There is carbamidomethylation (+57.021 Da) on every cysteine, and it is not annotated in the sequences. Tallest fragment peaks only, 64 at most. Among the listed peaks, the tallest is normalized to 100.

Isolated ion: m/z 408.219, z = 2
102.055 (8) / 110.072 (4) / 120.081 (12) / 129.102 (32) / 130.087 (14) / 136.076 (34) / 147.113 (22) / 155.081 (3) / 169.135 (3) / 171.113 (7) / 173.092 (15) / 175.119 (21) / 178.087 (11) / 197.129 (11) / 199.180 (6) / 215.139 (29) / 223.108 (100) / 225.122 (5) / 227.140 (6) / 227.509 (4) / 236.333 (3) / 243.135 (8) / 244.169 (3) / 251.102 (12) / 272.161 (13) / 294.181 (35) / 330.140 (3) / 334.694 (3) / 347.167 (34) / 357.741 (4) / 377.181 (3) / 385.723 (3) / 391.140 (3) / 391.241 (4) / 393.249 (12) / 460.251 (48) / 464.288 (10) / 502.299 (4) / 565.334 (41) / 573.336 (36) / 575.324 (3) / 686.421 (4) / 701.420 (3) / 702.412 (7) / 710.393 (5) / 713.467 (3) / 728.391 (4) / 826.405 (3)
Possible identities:
* SYTAVFK (99%)
Modifications: none; Molecular formula: C39H58N8O11; Theoretical neutral mass: 814.4225 Da; Intensity explained: 56%; Backbone bonds with an ion: 6 of 6; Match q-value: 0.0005; Source protein: External NADH-ubiquinone oxidoreductase 2, mitochondrial (NDE2, Q07500); Taxon: Saccharomyces cerevisiae; Order not shown by the fragments: none
Peaks accounted for:
120.081 → imm. F
129.102 → y(1)-H2O+
130.087 → y(1)-NH3+
136.076 → imm. Y
147.113 → y(1)+
155.081 → int(TA-H2O)
171.113 → int(AV)
173.092 → int(TA)
223.108 → a(2)+
251.102 → b(2)+
272.161 → int(TAV)
294.181 → y(2)+
393.249 → y(3)+
464.288 → y(4)+
565.334 → y(5)+
710.393 → y(6)-H2O+
728.391 → y(6)+

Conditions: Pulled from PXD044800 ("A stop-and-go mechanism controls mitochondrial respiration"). Species: Saccharomyces cerevisiae. Conditions of this sample: material: mitochondria. Digestion enzyme: trypsin. The mass spectrometer was Orbitrap Exploris 480.